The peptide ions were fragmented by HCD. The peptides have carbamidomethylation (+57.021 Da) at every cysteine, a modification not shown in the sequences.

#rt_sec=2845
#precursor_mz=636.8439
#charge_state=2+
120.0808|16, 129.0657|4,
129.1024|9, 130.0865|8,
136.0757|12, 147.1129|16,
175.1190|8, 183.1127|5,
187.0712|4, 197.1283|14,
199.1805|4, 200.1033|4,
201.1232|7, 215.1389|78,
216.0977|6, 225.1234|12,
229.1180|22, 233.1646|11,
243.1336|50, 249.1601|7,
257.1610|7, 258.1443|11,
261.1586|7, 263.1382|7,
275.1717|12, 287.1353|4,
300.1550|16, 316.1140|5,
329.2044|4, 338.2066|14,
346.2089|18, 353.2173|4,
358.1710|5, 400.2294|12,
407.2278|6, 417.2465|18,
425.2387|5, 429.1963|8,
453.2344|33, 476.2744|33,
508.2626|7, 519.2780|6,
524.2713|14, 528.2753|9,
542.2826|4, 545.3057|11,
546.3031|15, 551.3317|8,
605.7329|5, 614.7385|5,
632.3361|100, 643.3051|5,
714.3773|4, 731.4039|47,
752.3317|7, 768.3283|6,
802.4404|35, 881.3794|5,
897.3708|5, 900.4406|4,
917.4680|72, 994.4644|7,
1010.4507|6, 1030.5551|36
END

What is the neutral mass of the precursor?
1271.673 Da, which is the difference m/z − 1.00728 multiplied by 2.

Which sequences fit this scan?
ELLDAVSQAAQK (prob. 99%)

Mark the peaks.
129.10  y1-H2O
130.09  y1-NH3
147.11  y1
187.07  int DA
200.10  int QA
201.12  int LD-CO
215.14  a2
216.10  int SQ
225.12  b2-H2O
229.12  int LD
243.13  b2
257.16  y2-H2O
258.14  y2-NH3
275.17  y2
287.14  int SQA
300.16  int LDA
338.21  b3-H2O
346.21  y3
358.17  int SQAA
417.25  y4
453.23  b4-H2O
524.27  b5-H2O
528.28  y5-NH3
542.28  b5
545.31  y5
632.34  y6
714.38  y7-NH3
731.40  y7
802.44  y8
900.44  y9-NH3
917.47  y9
1030.56  y10

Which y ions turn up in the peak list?
y1, y2, y3, y4, y5, y6, y7, y8, y9 and y10.